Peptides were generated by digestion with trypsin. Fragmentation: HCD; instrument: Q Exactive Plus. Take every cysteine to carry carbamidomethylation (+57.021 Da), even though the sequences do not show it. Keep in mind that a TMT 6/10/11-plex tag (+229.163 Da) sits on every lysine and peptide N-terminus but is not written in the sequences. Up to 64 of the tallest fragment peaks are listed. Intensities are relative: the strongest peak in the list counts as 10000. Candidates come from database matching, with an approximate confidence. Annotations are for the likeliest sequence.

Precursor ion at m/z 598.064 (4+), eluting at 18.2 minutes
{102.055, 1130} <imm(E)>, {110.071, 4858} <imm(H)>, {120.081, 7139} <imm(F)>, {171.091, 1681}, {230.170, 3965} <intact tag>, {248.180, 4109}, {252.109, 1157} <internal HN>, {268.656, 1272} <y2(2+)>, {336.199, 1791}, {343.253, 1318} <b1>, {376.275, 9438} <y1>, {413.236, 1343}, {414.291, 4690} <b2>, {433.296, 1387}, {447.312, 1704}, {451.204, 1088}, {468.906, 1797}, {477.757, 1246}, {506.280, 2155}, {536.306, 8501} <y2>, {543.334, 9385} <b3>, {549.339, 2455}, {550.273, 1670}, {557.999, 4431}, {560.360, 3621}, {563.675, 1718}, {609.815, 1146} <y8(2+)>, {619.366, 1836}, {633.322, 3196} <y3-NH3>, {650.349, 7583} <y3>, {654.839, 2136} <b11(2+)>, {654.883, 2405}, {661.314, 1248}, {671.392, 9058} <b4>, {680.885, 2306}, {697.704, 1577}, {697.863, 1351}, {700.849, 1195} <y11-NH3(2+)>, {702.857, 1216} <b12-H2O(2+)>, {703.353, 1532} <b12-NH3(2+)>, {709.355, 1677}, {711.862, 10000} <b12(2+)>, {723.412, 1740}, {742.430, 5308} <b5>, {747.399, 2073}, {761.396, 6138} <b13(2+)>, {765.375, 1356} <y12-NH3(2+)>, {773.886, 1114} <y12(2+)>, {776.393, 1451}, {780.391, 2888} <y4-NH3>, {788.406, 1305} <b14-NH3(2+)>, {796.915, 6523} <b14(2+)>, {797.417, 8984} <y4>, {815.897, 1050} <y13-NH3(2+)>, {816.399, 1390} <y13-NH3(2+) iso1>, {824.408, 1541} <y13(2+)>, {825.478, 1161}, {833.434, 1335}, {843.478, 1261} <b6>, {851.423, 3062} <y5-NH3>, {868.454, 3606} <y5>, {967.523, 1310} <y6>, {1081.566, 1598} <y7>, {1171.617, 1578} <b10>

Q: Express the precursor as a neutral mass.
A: Evaluating 4 × (m/z − 1.00728) gives 2388.227 Da.

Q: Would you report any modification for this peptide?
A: No, none.

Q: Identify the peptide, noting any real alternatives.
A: LAEQATEAGAHNVAFNCK
ID confidence: secure, 99%

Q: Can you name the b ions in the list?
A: b1, b2, b3, b4, b5, b6, b10, b11, b12, b13 and b14.

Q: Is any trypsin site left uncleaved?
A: Count: 0.